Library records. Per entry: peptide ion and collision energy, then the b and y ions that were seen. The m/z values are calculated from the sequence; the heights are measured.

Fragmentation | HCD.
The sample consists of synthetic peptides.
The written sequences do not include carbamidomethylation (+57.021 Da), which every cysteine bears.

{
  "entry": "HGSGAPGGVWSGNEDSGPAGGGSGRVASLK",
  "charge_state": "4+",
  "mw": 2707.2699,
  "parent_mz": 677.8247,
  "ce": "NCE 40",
  "mz_array": [147.113, 195.088, 254.119, 260.197, 282.120, 282.630, 311.141, 339.141, 347.229, 386.219, 410.178, 418.266, 453.714, 494.780, 507.231, 530.299, 564.253, 578.825, 607.336, 621.274, 650.852, 708.365, 720.342, 772.887, 858.419, 874.510, 901.935, 906.422, 931.532, 988.553, 1059.591, 1156.643, 1213.665, 1300.697],
  "intensity_array": [531, 261, 68, 135, 102, 143, 124, 121, 171, 64, 1000, 84, 106, 112, 48, 125, 77, 339, 243, 656, 218, 142, 941, 60, 133, 71, 120, 106, 212, 506, 202, 217, 119, 106],
  "assignment": ["y1", "b2", "b6^2", "y2", "b3", "b7^2", "b8^2", "b4", "y3", "y13^3", "b5", "y4", "b10^2", "y11^2", "b6", "y12^2", "b7", "y13^2", "y14^2", "b8", "y15^2", "y16^2", "b9", "y17^2", "y19^2", "y9", "y20^2", "b10", "y10", "y11", "y12", "y13", "y14", "y15"]
}

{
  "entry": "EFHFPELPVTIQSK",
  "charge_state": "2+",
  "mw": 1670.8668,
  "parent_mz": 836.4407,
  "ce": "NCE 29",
  "mz_array": [147.113, 234.145, 362.203, 414.177, 475.287, 499.243, 556.322, 561.246, 576.335, 629.856, 698.385, 771.919, 772.456, 787.341, 885.540, 900.425, 1014.583, 1096.546, 1111.636, 1197.594, 1258.704, 1310.678],
  "intensity_array": [31, 79, 94, 826, 57, 13, 10, 325, 87, 32, 141, 28, 222, 11, 69, 88, 15, 29, 1000, 14, 196, 10],
  "assignment": ["y1", "y2", "y3", "b3", "y4", "b8^2", "y10^2", "b4", "y5", "y11^2", "y12^2", "y13^2", "y7", "b6", "y8", "b7", "y9", "b9", "y10", "b10", "y11", "b11"]
}

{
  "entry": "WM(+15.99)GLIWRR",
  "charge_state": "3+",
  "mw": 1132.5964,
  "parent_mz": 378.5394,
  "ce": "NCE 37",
  "mz_array": [166.114, 175.119, 259.153, 315.695, 331.220, 334.122, 372.237, 400.748, 517.299, 630.383, 743.468],
  "intensity_array": [19, 1000, 127, 232, 84, 14, 182, 477, 161, 74, 26],
  "assignment": ["y2^2", "y1", "y3^2", "y4^2", "y2", "b2", "y5^2", "y6^2", "y3", "y4", "y5"]
}